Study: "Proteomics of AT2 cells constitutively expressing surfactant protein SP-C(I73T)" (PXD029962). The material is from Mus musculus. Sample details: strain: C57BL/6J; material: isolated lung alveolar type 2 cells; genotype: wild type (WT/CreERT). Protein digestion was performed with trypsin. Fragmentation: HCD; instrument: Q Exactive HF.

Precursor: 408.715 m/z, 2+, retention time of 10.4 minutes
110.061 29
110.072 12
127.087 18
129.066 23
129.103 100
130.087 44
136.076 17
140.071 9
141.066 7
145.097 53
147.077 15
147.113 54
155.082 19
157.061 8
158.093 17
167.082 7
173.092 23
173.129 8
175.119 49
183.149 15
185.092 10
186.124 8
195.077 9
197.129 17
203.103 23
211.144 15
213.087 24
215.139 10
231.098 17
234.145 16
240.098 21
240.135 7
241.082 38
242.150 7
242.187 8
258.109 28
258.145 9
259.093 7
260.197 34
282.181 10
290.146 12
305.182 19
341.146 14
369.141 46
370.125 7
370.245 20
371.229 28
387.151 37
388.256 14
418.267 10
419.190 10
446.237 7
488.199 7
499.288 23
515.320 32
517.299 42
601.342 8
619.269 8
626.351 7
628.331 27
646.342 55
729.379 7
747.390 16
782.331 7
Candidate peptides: {"ELQEAAR": "40%", "EQLEAAR": "10%", "QGNQELK": "10%"}
Assigned peaks, assuming the first:
y1+ 175.119
y1-NH3+ 158.093
a2+ 215.139
y4+ 446.237